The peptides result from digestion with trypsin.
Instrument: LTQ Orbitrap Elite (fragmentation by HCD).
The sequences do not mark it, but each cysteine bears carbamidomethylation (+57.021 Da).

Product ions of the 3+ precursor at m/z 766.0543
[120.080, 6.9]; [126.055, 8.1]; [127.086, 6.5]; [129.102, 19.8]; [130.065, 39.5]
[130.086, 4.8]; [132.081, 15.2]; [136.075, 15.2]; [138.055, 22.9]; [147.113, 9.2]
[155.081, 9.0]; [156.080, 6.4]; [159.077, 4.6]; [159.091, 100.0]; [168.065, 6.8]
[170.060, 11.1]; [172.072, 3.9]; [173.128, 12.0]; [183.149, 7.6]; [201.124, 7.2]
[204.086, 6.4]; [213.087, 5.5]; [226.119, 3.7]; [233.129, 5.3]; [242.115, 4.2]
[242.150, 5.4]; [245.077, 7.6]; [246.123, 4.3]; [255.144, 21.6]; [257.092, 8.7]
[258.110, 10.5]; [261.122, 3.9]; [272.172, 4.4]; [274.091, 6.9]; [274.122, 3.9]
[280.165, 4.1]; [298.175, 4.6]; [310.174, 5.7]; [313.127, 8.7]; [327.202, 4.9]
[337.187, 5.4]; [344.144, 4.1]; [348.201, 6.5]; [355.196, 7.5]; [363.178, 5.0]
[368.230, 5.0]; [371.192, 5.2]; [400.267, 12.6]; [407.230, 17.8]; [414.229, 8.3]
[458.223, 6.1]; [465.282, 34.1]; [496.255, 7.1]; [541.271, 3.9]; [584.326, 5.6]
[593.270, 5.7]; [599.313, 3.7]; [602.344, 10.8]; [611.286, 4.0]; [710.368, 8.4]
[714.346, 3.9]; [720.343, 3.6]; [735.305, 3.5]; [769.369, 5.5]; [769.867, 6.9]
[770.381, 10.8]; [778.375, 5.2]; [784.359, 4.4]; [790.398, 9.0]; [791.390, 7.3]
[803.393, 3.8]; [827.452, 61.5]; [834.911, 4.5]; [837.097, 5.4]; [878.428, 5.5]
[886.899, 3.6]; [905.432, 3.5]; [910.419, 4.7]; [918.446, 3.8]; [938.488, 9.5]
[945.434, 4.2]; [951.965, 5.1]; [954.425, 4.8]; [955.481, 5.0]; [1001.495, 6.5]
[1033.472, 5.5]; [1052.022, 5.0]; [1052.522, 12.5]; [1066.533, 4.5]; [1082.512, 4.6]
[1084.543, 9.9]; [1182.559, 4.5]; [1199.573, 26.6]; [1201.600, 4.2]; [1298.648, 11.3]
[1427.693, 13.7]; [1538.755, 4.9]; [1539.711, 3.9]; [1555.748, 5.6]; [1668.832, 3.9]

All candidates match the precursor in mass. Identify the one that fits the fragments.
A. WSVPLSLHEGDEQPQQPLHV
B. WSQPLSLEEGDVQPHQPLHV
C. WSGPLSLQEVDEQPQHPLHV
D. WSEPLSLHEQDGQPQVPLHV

C

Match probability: 99%
Explained peaks: 255.144 is y2; 368.230 is y3; 465.282 is y4; 602.344 is y5; 827.452 is y7; 414.229 is y7^2+; 1084.543 is y9; 1199.573 is y10; 1298.648 is y11; 1427.693 is y12; 714.346 is y12^2+; 1555.748 is y13; 778.375 is y13^2+; 1668.832 is y14; 834.911 is y14^2+; 878.428 is y15^2+; 274.122 is b2; 541.271 is b5; 938.488 is y8-NH3; 1066.533 is y9-H2O; 1182.559 is y10-NH3; 769.369 is y13-H2O^2+; 769.867 is y13-NH3^2+; 313.127 is b3-H2O; 246.123 is a2; 127.086 is internal GP-CO; 155.081 is internal GP; 173.128 is internal LS-CO; 201.124 is internal LS; 226.119 is internal QP; 242.115 is internal SGP; 242.150 is internal LQ; 245.077 is internal DE; 258.110 is internal QE; 280.165 is internal PLS-H2O; 298.175 is internal PLS; 344.144 is internal EVD; 348.201 is internal HPL; 355.196 is internal SGPL; 363.178 is internal PQH; 371.192 is internal LQE; 458.223 is internal SLQE; 710.368 is internal PQHPLH; 159.091 is W immonium